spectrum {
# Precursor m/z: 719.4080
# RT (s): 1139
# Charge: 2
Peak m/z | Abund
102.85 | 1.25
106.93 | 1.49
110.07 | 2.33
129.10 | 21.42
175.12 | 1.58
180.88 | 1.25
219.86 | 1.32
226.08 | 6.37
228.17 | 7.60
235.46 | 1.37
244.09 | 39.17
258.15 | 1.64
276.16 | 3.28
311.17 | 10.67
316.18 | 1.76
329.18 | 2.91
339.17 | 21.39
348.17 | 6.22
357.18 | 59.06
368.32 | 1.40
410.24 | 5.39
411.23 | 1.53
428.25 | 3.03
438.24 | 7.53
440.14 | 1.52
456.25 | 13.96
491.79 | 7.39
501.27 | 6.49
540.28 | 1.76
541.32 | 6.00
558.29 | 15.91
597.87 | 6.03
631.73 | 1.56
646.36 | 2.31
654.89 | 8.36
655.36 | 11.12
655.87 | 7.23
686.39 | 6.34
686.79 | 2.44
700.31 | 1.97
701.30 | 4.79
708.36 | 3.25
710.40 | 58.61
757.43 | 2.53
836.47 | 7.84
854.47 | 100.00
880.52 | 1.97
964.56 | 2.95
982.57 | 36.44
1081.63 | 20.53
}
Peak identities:
ion	m/z
y1-H2O	129.10
b2-H2O	226.08
internal-VK	228.17
b2	244.09
y2-H2O	258.15
y2	276.16
a3	329.18
b3-H2O	339.17
b3	357.18
a4	428.25
b4-H2O	438.24
b4	456.25
y9^2	491.79
y4	501.27
y5-H2O	540.28
y10^2	541.32
y5	558.29
y11^2	597.87
b12^2	646.36
y12^2	654.89
y6	686.39
prec-H2O^2	710.40
y7	757.43
y8-H2O	836.47
y8	854.47
b8	880.52
y9-H2O	964.56
y9	982.57
y10	1081.63
Peptide call: ENIVKPAKGPQEK, firm, 99%
Mods: none
Mass error: +1.9 ppm
Intensity explained: 87%
Bonds covered: 11 of 12
Protein match: E3 ubiquitin-protein ligase RBBP6 (RBBP6, Q7Z6E9)
Neutral mass: 1436.801 Da

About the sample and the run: Species of origin: Homo sapiens. Enzyme: trypsin. Fragmented by HCD.